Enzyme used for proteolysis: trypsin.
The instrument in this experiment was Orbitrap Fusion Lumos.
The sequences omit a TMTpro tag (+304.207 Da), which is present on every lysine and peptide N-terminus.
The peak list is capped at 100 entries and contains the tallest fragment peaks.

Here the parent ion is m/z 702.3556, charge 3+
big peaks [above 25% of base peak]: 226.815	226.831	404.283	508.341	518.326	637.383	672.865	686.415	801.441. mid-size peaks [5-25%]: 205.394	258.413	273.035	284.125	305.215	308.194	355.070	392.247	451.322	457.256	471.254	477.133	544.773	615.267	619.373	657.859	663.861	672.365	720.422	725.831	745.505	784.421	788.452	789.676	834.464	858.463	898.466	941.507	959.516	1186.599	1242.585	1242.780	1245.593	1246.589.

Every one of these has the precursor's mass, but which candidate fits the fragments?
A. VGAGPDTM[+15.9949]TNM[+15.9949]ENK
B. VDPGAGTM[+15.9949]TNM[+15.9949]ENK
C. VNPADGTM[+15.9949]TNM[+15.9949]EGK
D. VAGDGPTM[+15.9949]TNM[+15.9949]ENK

C; VNPADGTM[+15.9949]TNM[+15.9949]EGK. b and y ions matched in the spectrum: 4 for A, 3 for B, 11 for C and 3 for D.

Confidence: 0.99
Identified fragments: 451.32 y(1), 508.34 y(2), 637.38 y(3), 784.42 y(4), 898.47 y(5), 404.28 b(1), 518.33 b(2), 686.42 b(4), 801.44 b(5), 858.46 b(6), 959.52 b(7), 619.37 y(3)-H2O, 720.42 y(4)-CH4SO, 834.46 y(5)-CH4SO, 941.51 b(7)-H2O, 284.13 int(PAD), 305.22 cleaved tag